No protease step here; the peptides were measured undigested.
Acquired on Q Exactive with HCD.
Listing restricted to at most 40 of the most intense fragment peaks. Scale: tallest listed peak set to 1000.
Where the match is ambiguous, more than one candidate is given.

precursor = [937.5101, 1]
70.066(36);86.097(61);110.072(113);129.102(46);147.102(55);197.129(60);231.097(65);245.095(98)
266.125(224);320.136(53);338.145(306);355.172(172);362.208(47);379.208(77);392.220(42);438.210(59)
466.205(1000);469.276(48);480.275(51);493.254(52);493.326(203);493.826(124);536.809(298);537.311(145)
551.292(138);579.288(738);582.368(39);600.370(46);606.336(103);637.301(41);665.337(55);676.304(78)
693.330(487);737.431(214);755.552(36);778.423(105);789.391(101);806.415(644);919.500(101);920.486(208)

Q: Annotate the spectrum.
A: 600.370: y(5), 737.431: y(6) +H, 338.145: b(3) +AEH, 466.205: b(4) +Q, 579.288: b(5) +I, 693.330: b(6) +N, 806.415: b(7) +L, 676.304: b(6)-NH3, 789.391: b(7)-NH3, 438.210: a(4), 551.292: a(5), 665.337: a(6), 778.423: a(7), 919.500: parent-H2O, 920.486: parent-NH3, 266.125: HQ internal, 379.208: HQI internal, 469.276: QINL internal, 493.254: HQIN internal, 86.097: imm(L/I), 110.072: imm(H)

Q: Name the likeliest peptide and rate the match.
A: {"AEHQINLI": 0.99}